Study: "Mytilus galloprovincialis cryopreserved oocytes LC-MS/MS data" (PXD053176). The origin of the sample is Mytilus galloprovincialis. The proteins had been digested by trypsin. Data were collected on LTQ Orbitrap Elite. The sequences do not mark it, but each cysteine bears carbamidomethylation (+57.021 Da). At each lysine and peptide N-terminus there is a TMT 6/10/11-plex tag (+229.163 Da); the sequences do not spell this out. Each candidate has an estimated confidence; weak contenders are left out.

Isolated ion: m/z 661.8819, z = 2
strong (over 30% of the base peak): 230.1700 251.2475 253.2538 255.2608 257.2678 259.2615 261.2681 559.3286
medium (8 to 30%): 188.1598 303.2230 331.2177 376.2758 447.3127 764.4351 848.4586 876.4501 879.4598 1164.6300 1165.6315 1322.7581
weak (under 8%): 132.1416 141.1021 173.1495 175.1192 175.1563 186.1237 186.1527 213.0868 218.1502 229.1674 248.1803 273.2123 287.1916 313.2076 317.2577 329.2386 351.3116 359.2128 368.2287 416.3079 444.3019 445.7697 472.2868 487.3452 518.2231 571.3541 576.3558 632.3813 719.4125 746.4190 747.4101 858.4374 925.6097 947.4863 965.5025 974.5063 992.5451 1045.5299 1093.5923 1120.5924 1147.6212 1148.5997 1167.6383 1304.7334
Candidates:
  TLDTSEAK: almost certain
Molecular formula: C51[13C]8H101N11[15N]2O20
Calculated mass: 1321.7495 Da
Precursor mass error: -0.2 ppm
Share of listed intensity explained: 32%
Bond coverage: 6 of 7
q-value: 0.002
Protein match: UDP-glucose:glycoprotein glucosyltransferase (MGAL_10B055210, A0A8B6CDP2)
Taxon: Mytilus galloprovincialis
Measured neutral mass: 1321.749 Da
Fragment matches: cleaved tag (230.1700); a1+ (303.2230); b1+ (331.2177); y1+ (376.2758); a2+ (416.3079); b2+ (444.3019); y2+ (447.3127); b3+ (559.3286); y3+ (576.3558); a5+ (719.4125); y5-H2O+ (746.4190); b5+ (747.4101); y5+ (764.4351); a6+ (848.4586); b6-H2O+ (858.4374); b6+ (876.4501); y6+ (879.4598); b7+ (947.4863); y7+ (992.5451); p+ (1322.7581)